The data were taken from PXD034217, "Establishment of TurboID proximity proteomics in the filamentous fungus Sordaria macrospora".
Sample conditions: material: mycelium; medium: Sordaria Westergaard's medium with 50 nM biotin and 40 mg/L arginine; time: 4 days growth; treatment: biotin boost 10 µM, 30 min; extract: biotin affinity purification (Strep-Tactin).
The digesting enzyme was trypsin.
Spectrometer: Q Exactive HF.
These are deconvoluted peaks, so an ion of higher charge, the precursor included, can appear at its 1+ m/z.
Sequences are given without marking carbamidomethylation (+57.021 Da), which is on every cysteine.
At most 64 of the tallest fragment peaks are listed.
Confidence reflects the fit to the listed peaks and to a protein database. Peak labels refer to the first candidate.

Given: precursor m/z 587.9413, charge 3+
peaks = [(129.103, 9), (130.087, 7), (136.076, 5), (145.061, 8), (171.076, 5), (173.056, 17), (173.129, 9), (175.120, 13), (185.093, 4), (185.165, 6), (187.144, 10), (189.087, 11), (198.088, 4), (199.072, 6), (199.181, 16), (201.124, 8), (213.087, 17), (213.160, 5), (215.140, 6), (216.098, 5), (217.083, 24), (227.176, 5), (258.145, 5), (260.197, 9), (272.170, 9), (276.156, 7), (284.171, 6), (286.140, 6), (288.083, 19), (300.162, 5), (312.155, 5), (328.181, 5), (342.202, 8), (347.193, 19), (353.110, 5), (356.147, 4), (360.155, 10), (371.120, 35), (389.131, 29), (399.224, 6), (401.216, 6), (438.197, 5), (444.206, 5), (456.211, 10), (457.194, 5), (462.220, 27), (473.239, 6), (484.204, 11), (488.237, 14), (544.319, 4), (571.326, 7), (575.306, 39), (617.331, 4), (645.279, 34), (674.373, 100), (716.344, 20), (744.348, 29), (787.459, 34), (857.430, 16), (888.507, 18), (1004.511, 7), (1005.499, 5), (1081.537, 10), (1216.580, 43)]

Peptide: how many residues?
The peptide is 15 residues long.

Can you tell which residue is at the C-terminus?
Lysine (K).

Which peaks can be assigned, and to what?
m/z 284.171: y2 +HK
m/z 444.206: y3 +C
m/z 645.279: y5 +SN
m/z 744.348: y6 +V
m/z 857.430: y7 +L
m/z 1216.580: y10 +PDF
m/z 201.124: b2 +IS
m/z 129.103: y1-H2O
m/z 130.087: y1-NH3
m/z 312.155: b3-H2O
m/z 173.129: a2

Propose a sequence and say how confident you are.
1. ISETDPDFLVSNCHK [0.99]

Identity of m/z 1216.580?
At m/z 1216.580 the ion is y10, which denotes the last 10 residues (PDFLVSNCHK), charge 1+.

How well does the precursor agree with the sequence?
Against the calculated m/z of 587.9419, the error is -1.1 ppm.